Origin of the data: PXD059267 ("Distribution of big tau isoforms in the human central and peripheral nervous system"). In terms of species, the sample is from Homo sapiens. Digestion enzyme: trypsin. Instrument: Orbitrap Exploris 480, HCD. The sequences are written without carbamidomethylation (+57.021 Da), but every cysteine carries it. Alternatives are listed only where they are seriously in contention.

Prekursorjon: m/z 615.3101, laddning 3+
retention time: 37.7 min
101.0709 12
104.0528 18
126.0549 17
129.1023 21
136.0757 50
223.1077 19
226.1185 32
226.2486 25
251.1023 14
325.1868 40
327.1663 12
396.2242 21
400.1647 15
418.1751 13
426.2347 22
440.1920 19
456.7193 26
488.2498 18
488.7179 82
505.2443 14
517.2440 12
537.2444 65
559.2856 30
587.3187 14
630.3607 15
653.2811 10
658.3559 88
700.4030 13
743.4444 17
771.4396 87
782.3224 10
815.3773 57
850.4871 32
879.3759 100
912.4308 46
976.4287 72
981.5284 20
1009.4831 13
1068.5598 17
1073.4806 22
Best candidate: APQVYVLPPPEEEM[Oxidation]TK (confident)
PTMs: oxidation on M14; Calculated monoisotopic mass: 1842.9074 Da; Bonds covered: 8 of 15; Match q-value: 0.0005; Residues the ladder does not order: A1-V4, E12-K16
Labelled peaks:
  101.0709 imm Q
  104.0528 imm M
  129.1023 y1-H2O
  136.0757 imm Y
  226.1185 internal PQ
  325.1868 internal PQV
  396.2242 b4
  440.1920 y7++
  456.7193 y8-CH4SO++
  488.2498 internal PQVY
  488.7179 y8++
  505.2443 y9-CH4SO++
  537.2444 y9++
  559.2856 b5
  587.3187 internal PQVYV
  630.3607 a6
  653.2811 y5
  658.3559 b6
  700.4030 internal PQVYVL
  743.4444 a7
  771.4396 b7
  782.3224 y6
  815.3773 y7-CH4SO
  850.4871 b8-H2O
  879.3759 y7
  912.4308 y8-CH4SO
  976.4287 y8
  1009.4831 y9-CH4SO
  1073.4806 y9